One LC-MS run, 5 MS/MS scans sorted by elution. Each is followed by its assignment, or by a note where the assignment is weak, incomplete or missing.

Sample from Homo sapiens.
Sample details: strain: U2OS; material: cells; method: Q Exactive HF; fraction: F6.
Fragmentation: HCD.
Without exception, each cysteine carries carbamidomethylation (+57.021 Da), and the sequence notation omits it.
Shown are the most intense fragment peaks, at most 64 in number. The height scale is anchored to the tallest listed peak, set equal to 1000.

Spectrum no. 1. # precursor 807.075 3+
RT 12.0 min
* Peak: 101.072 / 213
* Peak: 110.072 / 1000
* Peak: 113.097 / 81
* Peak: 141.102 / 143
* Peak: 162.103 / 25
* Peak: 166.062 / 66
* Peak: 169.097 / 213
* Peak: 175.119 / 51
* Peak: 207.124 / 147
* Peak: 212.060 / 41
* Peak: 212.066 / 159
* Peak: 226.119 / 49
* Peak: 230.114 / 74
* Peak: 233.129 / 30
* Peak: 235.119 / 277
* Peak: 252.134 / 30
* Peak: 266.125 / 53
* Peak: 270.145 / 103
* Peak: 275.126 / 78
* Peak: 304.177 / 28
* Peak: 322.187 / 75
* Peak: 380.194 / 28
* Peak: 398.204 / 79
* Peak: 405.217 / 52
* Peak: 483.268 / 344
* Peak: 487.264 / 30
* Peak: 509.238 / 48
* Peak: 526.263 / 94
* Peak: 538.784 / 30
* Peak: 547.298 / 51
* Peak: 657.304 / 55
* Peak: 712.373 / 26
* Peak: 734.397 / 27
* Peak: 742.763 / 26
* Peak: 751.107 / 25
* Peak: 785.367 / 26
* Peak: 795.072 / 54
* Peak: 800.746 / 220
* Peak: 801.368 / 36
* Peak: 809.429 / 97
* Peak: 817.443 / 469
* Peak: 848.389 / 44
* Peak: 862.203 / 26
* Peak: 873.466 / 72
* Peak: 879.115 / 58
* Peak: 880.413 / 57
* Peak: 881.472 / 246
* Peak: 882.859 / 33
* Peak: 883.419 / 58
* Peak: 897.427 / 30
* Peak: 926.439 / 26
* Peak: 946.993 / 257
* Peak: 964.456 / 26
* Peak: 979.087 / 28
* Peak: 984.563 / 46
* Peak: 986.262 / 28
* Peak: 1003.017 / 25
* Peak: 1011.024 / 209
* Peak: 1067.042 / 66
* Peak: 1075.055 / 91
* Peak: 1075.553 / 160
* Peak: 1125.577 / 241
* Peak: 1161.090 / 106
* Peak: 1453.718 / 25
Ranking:
1) PATQQMQPTQTIQPPQPTGGRR at M+1 | 0.90
Neutral mass: 2418.203 Da (M+1 peak) | Residues whose order the peaks leave open: P8-I12, P14-Q16, P17-R21
Peak assignments:
y1	175.119
y6^2+	322.187
y9^2+	483.268
y10^2+	547.298
y15^2+	817.443
y16^2+	881.472
y17^2+	946.993
y18^2+	1011.024
y19^2+	1075.055
y20^2+	1125.577
y21^2+	1161.090
b2	169.097
b3	270.145
b4	398.204
b5	526.263
b6	657.304
b7	785.367
b13	1453.718
y10-NH3^2+	538.784
b3-H2O	252.134
b4-H2O	380.194
b5-NH3	509.238
a2	141.102
precursor-H2O^3+	800.746
int(QP)	226.119
int(TQ)	230.114
immonium Q	101.072
y19^2+ 13C	1075.553

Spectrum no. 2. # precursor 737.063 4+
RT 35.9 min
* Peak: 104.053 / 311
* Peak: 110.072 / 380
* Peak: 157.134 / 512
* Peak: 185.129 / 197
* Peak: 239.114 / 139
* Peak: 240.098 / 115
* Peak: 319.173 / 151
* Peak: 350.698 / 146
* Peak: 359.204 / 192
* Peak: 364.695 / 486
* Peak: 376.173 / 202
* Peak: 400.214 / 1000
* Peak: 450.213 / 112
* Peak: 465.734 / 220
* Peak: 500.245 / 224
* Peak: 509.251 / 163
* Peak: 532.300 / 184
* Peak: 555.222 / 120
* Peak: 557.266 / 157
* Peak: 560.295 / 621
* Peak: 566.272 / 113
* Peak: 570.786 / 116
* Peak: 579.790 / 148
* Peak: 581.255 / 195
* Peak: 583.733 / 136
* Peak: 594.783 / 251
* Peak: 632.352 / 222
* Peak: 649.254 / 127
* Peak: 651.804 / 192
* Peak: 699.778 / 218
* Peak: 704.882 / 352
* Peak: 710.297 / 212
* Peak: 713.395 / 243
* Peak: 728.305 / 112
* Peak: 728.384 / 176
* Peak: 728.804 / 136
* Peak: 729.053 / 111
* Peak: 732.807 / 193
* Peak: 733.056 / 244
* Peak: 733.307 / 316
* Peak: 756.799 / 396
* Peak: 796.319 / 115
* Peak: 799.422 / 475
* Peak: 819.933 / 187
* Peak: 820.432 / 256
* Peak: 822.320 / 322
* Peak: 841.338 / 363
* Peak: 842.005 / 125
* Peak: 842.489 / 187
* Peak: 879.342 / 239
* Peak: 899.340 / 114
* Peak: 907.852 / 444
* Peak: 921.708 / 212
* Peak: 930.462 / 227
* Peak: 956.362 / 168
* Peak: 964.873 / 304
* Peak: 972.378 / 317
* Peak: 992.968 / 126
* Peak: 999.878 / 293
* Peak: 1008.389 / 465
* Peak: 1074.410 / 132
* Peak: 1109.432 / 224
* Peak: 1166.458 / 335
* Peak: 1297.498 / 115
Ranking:
1) ALTHHPAAMSNGNMNTMGHMMEMMGSR | 0.99
Neutral mass: 2944.223 Da | Residues whose order the peaks leave open: A1-L2, T3-H5, P6-A7, G25-R27
Peak assignments:
y3	319.173
y4	450.213
y5	581.255
y6	710.297
y7	841.338
y8	972.378
y9	1109.432
y9^2+	555.222
y10	1166.458
y10^2+	583.733
y11	1297.498
y11^2+	649.254
y12^2+	699.778
y13^2+	756.799
y14^2+	822.320
y15^2+	879.342
y16^2+	907.852
y17^2+	964.873
y18^2+	1008.389
b2	185.129
b5	560.295
b7	728.384
b7^2+	364.695
b8	799.422
b8^2+	400.214
b9	930.462
b9^2+	465.734
b10^2+	509.251
b11^2+	566.272
b12^2+	594.783
b13^2+	651.804
y16-NH3^2+	899.340
y17-NH3^2+	956.362
y18-NH3^2+	999.878
b10-H2O^2+	500.245
b11-H2O^2+	557.266
a2	157.134
a5	532.300
precursor-NH3^4+	732.807
int(TH)	239.114
int(THH)	376.173
immonium M	104.053
immonium H	110.072
precursor-NH3^4+ 13C	733.056
precursor-NH3^4+ 13C2	733.307

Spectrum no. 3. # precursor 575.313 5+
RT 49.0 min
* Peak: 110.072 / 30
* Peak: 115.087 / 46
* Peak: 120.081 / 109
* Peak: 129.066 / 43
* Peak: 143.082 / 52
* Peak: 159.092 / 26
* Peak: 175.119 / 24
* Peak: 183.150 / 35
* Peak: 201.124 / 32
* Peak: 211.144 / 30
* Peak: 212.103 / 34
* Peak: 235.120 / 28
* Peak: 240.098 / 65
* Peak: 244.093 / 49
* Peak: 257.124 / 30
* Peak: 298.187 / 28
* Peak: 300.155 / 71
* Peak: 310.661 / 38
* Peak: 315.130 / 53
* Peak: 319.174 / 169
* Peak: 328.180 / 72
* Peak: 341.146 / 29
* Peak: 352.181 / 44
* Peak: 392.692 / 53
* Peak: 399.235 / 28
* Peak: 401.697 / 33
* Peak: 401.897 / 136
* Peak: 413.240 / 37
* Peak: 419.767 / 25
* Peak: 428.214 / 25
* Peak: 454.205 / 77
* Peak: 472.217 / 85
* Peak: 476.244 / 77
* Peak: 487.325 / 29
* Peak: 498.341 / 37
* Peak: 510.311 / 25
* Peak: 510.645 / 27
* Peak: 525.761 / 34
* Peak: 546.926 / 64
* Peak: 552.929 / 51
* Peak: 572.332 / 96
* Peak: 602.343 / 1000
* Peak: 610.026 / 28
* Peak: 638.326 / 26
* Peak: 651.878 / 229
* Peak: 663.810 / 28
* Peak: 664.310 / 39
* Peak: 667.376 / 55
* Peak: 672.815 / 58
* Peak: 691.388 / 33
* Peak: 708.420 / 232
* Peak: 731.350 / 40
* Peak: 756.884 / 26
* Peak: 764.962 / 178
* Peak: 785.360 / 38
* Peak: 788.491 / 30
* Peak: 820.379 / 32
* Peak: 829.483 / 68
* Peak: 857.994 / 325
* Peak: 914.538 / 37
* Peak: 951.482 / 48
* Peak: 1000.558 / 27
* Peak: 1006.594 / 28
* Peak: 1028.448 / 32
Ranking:
1) GGSGGRKMAAGDIGELLVPHMPTIRVPR | 0.90
Neutral mass: 2871.529 Da | Residues whose order the peaks leave open: G1-A10, G11-D12, P19-M21, P22-P27
Peak assignments:
y1	175.119
y7^2+	419.767
y10^2+	602.343
y10^3+	401.897
y11^2+	651.878
y12^2+	708.420
y13^2+	764.962
y13^3+	510.311
y14^2+	829.483
y15^2+	857.994
y15^3+	572.332
y16^2+	914.538
y16^3+	610.026
y18^2+	1000.558
y18^3+	667.376
b15^2+	672.815
b10-H2O^2+	428.214
b15-H2O^2+	663.810
b15-NH3^2+	664.310
int(AA-CO)	115.087
int(AG)	129.066
int(AA)	143.082
int(PH)	235.120
int(AGD)	244.093
int(IGE)	300.155
int(AAGD)	315.130
int(IGEL)	413.240
immonium H	110.072
y13^3+ 13C	510.645

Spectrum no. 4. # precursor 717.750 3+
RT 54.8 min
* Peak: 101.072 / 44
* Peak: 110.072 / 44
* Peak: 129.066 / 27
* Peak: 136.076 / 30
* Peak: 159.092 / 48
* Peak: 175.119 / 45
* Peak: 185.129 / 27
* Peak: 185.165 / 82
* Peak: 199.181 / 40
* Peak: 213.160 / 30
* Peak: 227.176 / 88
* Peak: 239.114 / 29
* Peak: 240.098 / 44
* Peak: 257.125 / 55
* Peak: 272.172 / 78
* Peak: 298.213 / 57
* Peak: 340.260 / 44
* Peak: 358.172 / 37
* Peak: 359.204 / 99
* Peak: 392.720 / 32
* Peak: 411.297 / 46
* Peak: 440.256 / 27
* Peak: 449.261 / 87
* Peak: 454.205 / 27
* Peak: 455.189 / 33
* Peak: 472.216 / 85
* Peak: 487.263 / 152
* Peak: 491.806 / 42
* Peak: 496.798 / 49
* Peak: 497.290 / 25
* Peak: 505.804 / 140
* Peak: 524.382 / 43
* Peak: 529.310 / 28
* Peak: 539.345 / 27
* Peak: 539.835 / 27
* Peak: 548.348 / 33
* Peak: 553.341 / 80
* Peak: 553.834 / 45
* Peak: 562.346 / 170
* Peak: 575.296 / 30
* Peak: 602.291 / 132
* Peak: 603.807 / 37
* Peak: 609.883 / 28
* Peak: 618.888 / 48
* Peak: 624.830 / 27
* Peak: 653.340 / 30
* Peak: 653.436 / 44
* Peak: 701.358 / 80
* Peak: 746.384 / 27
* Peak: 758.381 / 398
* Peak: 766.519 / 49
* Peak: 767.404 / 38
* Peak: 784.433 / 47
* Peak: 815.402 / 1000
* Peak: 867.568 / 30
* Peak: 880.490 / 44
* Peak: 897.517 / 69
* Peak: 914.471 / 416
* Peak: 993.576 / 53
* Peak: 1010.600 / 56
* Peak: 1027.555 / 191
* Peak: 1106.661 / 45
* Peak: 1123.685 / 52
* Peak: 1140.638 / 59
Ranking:
1) EDVKKALLLLLVGGVDQSPR at M+1 | 0.90
Neutral mass: 2150.228 Da (M+1 peak) | Residues whose order the peaks leave open: E1-L9
Peak assignments:
y1	175.119
y2	272.172
y3	359.204
y4	487.263
y5	602.291
y6	701.358
y7	758.381
y8	815.402
y9	914.471
y10	1027.555
y11	1140.638
int(AL)	185.129
int(LV-CO)	185.165
int(LL-CO)	199.181
int(LV)	213.160
int(LL)	227.176
int(ALL)	298.213
int(LLL)	340.260
int(ALLL)	411.297
immonium Q	101.072

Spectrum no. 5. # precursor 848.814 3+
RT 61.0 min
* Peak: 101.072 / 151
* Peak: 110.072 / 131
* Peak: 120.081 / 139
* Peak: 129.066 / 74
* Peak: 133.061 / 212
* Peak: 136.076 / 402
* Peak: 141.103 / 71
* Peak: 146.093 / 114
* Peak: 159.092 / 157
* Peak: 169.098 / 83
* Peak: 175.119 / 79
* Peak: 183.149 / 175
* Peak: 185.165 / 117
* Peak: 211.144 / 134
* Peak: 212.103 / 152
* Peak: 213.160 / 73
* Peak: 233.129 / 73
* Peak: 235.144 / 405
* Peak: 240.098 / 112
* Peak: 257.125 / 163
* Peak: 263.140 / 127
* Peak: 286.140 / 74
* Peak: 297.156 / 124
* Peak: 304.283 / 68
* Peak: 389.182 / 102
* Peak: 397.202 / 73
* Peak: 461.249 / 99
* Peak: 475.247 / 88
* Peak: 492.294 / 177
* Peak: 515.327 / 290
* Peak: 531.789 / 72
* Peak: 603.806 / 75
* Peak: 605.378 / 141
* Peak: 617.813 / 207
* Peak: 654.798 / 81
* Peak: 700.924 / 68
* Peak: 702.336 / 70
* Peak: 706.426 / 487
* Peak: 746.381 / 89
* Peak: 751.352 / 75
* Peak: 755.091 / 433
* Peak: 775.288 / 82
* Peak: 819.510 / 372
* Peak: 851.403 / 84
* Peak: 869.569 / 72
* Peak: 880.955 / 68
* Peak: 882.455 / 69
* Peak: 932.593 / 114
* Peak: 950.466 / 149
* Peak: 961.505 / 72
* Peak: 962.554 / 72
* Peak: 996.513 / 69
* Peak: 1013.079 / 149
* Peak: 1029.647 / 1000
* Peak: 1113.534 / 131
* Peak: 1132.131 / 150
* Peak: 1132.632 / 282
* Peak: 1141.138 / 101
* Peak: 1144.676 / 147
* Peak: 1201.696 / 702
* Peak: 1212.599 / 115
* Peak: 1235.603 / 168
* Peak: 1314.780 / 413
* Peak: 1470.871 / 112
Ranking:
1) MLARYVPN(deam)KGVIGDPLLTLFVAR | 0.75
2) MLARYVPNKGVIGDPLLTLFVAR at M+1 | 0.10
Neutral mass: 2543.420 Da
Peak assignments (first sequence):
y1	175.119
y4	492.294
y5	605.378
y6	706.426
y7	819.510
y8	932.593
y9	1029.647
y9^2+	515.327
y10	1144.676
y11	1201.696
y12	1314.780
y14	1470.871
b21-H2O^2+	1141.138
int(PL-CO)	183.149
int(VI-CO)	185.165
int(PL)	211.144
int(VI)	213.160
int(YV-CO)	235.144
int(YV)	263.140
int(IGD)	286.140
immonium F	120.081
immonium Y	136.076